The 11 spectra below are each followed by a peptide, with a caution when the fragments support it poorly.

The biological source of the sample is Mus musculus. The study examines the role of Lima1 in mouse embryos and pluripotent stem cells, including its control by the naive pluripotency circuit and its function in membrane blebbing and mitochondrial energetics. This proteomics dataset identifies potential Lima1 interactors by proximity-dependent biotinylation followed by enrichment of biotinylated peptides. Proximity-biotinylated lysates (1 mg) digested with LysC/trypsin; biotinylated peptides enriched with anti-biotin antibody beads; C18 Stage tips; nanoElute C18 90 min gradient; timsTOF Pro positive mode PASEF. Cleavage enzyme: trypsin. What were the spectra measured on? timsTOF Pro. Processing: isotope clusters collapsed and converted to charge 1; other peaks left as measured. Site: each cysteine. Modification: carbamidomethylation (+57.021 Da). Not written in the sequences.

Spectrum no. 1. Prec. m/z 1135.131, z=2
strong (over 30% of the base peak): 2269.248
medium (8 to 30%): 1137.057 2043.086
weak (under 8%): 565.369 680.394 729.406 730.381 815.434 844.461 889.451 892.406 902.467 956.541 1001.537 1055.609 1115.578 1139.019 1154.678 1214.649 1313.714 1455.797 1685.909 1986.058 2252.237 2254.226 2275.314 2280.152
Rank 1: ILGPLADYLVVNVSSPNTAGLR [0.90]
Mods: none
Chemical formula: C102H169N27O31
Explained intensity: 79%
Backbone bonds with an ion: 10 of 21
Neutral mass: 2268.247 Da
Peak annotations:
m/z 2269.248: p+
m/z 2043.086: y20+
m/z 902.467: y9+
m/z 1115.578: y11+
m/z 815.434: y8+
m/z 1214.649: y12+
m/z 1001.537: y10+
m/z 956.541: b9+
m/z 565.369: b6+
m/z 680.394: b7+
m/z 1986.058: y19+
m/z 1154.678: b11+
m/z 1055.609: b10+
m/z 1313.714: y13+

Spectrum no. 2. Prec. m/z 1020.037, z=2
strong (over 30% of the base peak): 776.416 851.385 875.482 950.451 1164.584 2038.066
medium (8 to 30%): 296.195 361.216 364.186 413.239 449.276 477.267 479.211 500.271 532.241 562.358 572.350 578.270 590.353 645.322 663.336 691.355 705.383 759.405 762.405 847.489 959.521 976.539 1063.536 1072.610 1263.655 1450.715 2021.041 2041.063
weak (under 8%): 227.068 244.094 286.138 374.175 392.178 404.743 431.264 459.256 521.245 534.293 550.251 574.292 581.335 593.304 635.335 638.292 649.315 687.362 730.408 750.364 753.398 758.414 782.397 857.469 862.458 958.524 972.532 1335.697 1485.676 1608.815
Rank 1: ILSYLDAVTLVCIGCVSR [0.99]
Mods: only the fixed ones
Chemical formula: C89H151N23O27S2
Explained intensity: 67%
Backbone bonds with an ion: 12 of 17
Neutral mass: 2038.059 Da
Peak annotations:
m/z 851.385: y7+
m/z 1164.584: y10+
m/z 950.451: y8+
m/z 776.416: b7+
m/z 875.482: b8+
m/z 1063.536: y9+
m/z 691.355: y6+
m/z 364.186: LSY internal
m/z 578.270: y5+
m/z 477.267: b4+
m/z 1263.655: y11+
m/z 590.353: b5+
m/z 296.195: b3-H2O+
m/z 705.383: b6+
m/z 976.539: b9+
m/z 449.276: a4+
m/z 361.216: y3+
m/z 562.358: a5+
m/z 479.211: SYLD internal
m/z 847.489: a8+
m/z 758.414: b7-H2O+
m/z 286.138: DAV internal
m/z 857.469: b8-H2O+
m/z 958.524: b9-H2O+
m/z 392.178: YLD internal
m/z 459.256: b4-H2O+
m/z 521.245: y4+
m/z 687.362: b6-H2O+

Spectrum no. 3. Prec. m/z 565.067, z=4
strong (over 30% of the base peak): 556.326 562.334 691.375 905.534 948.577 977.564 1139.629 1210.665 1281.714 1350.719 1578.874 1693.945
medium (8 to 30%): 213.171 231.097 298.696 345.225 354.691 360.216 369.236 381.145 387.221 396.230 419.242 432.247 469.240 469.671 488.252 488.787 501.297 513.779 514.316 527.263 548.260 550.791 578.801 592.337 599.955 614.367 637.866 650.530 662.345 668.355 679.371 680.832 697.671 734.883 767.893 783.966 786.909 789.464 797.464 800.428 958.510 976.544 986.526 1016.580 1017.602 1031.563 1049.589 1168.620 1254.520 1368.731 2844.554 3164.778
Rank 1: HKYIHILAYAASVVETWKK [0.99]
Mods: none
Chemical formula: C108H165N27O26
Explained intensity: 36%
Backbone bonds with an ion: 9 of 18
Neutral mass: 2256.239 Da
Peak annotations:
m/z 1210.665: b10+
m/z 1139.629: b9+
m/z 905.534: b7+
m/z 1281.714: b11+
m/z 1350.719: b12-H2O+
m/z 562.334: y4+
m/z 1578.874: y14+
m/z 691.375: y5+
m/z 1368.731: b12+
m/z 488.787: b8++
m/z 679.371: b5+
m/z 662.345: b5-NH3+
m/z 976.544: y8+
m/z 668.355: y12-NH3++

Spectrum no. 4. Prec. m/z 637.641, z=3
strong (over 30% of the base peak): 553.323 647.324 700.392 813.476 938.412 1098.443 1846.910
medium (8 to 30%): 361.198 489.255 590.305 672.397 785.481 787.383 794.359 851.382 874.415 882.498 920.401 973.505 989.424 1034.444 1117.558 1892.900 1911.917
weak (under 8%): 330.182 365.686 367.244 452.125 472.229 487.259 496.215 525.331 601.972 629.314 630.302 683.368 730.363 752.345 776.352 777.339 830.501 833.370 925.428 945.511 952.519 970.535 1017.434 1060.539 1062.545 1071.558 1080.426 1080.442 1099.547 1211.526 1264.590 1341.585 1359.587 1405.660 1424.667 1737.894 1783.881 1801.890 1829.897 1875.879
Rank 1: RPLWFICSGM[+15.9949]GTQWR [0.99]
Mods: oxidation on M10
Chemical formula: C86H127N25O21S2
Explained intensity: 83%
Backbone bonds with an ion: 11 of 14
Neutral mass: 1909.901 Da
Peak annotations:
m/z 700.392: b5+
m/z 813.476: b6+
m/z 647.324: y5+
m/z 938.412: y8+
m/z 1098.443: y9+
m/z 553.323: b4+
m/z 851.382: y7+
m/z 794.359: y6+
m/z 672.397: a5+
m/z 874.415: y8-CH4SO+
m/z 785.481: a6+
m/z 1117.558: b9+
m/z 973.505: b7+
m/z 787.383: y7-CH4SO+
m/z 590.305: y4+
m/z 1034.444: y9-CH4SO+
m/z 920.401: y8-H2O+
m/z 361.198: y2+
m/z 489.255: y3+
m/z 1060.539: b8+
m/z 1099.547: b9-H2O+
m/z 1211.526: y10+
m/z 1264.590: b10+
m/z 367.244: b3+
m/z 730.363: y6-CH4SO+
m/z 525.331: a4+
m/z 487.259: b7++
m/z 833.370: y7-H2O+
m/z 945.511: a7+
m/z 630.302: y5-NH3+
m/z 452.125: CSGM[+15.9949] internal
m/z 629.314: y5-H2O+
m/z 776.352: y6-H2O+
m/z 683.368: b5-NH3+
m/z 1080.442: y9-H2O+
m/z 472.229: y3-NH3+
m/z 777.339: y6-NH3+

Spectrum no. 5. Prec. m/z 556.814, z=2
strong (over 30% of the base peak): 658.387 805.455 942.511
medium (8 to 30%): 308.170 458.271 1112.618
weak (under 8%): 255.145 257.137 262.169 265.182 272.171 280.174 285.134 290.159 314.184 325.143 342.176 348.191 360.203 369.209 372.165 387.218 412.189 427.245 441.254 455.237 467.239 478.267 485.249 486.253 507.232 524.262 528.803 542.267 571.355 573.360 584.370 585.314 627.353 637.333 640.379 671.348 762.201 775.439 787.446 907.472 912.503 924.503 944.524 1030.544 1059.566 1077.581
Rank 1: GIHFSIVSPR [0.99]
Mods: none
Chemical formula: C51H81N15O13
Explained intensity: 88%
Backbone bonds with an ion: 6 of 9
Neutral mass: 1111.613 Da
Peak annotations:
m/z 805.455: y7+
m/z 658.387: y6+
m/z 942.511: y8+
m/z 1112.618: p+
m/z 308.170: b3+
m/z 458.271: y4+
m/z 290.159: b3-H2O+
m/z 787.446: y7-H2O+
m/z 571.355: y5+
m/z 285.134: HF internal
m/z 924.503: y8-H2O+
m/z 257.137: HF-CO internal
m/z 640.379: y6-H2O+
m/z 542.267: b5+
m/z 455.237: b4+
m/z 342.176: y3-NH3+
m/z 524.262: b5-H2O+
m/z 372.165: HFS internal
m/z 255.145: y2-NH3+
m/z 272.171: y2+
m/z 280.174: a3+
m/z 427.245: a4+
m/z 348.191: FSI internal
m/z 485.249: IHFS internal

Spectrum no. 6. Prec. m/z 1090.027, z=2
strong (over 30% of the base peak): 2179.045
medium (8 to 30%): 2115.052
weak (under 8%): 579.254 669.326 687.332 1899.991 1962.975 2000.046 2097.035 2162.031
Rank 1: DTPM[+15.9949]LLYLNTHTALEQM[+15.9949]R [0.60]; else something unlisted [0.40]
Neutral mass: 2178.039 Da
Peak annotations:
m/z 2179.045: p+
m/z 1962.975: y16+
m/z 687.332: b6+
m/z 579.254: y4+
m/z 669.326: b6-H2O+

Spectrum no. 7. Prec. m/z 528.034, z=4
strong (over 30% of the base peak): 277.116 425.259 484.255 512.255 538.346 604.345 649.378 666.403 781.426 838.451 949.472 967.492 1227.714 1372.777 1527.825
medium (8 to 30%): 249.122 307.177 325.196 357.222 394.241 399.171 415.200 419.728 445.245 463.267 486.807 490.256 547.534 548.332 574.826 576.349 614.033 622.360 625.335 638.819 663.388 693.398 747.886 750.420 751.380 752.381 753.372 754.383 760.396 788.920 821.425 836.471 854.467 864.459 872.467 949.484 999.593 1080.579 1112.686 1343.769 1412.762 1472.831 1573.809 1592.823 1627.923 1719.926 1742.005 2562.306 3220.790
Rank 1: FEIKPPGM[+15.9949]IIEGDQLHIR [0.99]
Mods: oxidation on M8
Chemical formula: C95H153N25O27S
Explained intensity: 52%
Backbone bonds with an ion: 10 of 17
Neutral mass: 2108.107 Da
Peak annotations:
m/z 967.492: y8+
m/z 838.451: y7+
m/z 666.403: y5+
m/z 1527.825: y14-CH4SO+
m/z 538.346: y4+
m/z 484.255: y8++
m/z 781.426: y6+
m/z 512.255: PPGM[+15.9949]I internal
m/z 649.378: y5-NH3+
m/z 425.259: y3+
m/z 277.116: b2+
m/z 1080.579: y9+
m/z 399.171: PPGM[+15.9949] internal
m/z 949.484: y8-H2O+
m/z 1573.809: y14-H2O+
m/z 415.200: PGM[+15.9949]I internal
m/z 625.335: PPGM[+15.9949]II internal
m/z 325.196: y5-NH3++
m/z 747.886: y13++
m/z 1719.926: y15+
m/z 821.425: y7-NH3+
m/z 249.122: a2+
m/z 419.728: y7++

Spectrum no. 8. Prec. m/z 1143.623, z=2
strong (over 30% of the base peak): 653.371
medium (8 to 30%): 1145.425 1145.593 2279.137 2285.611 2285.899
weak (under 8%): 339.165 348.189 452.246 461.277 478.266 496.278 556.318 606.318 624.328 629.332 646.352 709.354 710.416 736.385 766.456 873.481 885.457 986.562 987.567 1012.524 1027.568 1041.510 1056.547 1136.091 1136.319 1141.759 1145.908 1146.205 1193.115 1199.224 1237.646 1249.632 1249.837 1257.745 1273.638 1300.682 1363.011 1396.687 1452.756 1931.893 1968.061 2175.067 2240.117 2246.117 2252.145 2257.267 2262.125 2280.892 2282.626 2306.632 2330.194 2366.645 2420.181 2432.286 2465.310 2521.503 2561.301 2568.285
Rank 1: YLALANQVLSWNFLPPNLGR [0.90]
Mods: none
Chemical formula: C108H164N28O27
Explained intensity: 40%
Backbone bonds with an ion: 9 of 19
Neutral mass: 2285.231 Da
Peak annotations:
m/z 653.371: y6+
m/z 1027.568: y9+
m/z 873.481: b8+
m/z 766.456: y7+
m/z 556.318: y5+
m/z 646.352: b6+
m/z 629.332: b6-NH3+
m/z 348.189: b3+
m/z 1300.682: y11+
m/z 461.277: b4+
m/z 986.562: b9+

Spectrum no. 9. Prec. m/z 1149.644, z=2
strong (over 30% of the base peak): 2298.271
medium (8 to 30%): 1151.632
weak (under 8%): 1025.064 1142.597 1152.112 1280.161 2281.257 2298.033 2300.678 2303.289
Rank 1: LHQLGNSSVFTLTLQAGLSAIK [0.60]; else something unlisted [0.40]
Neutral mass: 2297.273 Da
Peak annotations:
m/z 2298.271: p+

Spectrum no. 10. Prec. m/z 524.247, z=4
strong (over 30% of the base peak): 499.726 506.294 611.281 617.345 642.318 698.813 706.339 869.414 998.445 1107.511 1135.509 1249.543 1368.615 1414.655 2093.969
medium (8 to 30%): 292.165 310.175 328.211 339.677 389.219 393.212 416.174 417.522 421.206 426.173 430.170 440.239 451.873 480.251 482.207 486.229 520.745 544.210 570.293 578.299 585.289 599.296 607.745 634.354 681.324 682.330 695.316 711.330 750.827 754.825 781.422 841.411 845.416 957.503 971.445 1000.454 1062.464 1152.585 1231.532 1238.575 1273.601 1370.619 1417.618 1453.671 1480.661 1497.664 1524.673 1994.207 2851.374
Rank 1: RPWHEYEHNFQIM[+15.9949]YK [0.99]
Mods: oxidation on M13
Chemical formula: C97H132N26O25S
Explained intensity: 49%
Backbone bonds with an ion: 8 of 14
Neutral mass: 2092.959 Da
Peak annotations:
m/z 1135.509: b8+
m/z 1249.543: b9+
m/z 698.813: b10++
m/z 706.339: b5+
m/z 998.445: b7+
m/z 2093.969: p+
m/z 499.726: b7++
m/z 506.294: y4-CH4SO+
m/z 1107.511: a8+
m/z 1231.532: b9-H2O+
m/z 393.212: y3-CH4SO+
m/z 570.293: y4+
m/z 1524.673: b11+
m/z 845.416: y6+
m/z 292.165: y2-H2O+
m/z 634.354: y5-CH4SO+
m/z 544.210: YEHN internal
m/z 389.219: FQI internal
m/z 1453.671: y11-CH4SO+
m/z 440.239: b3+
m/z 681.324: y5-NH3+
m/z 750.827: y11-NH3++
m/z 310.175: y2+
m/z 1370.619: y10-H2O+
m/z 781.422: y6-CH4SO+
m/z 430.170: HEY internal

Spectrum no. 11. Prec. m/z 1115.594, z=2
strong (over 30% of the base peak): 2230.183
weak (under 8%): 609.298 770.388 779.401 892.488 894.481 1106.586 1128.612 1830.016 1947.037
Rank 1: VWDSVSLTTLHVIGLGTFER [0.90]
Mods: none
Chemical formula: C102H160N26O30
Explained intensity: 96%
Backbone bonds with an ion: 5 of 19
Neutral mass: 2229.173 Da
Peak annotations:
m/z 2230.183: p+
m/z 779.401: y7+
m/z 892.488: y8+
m/z 609.298: y5+
m/z 1128.612: y10+
m/z 1830.016: y17+
m/z 1106.586: p-H2O++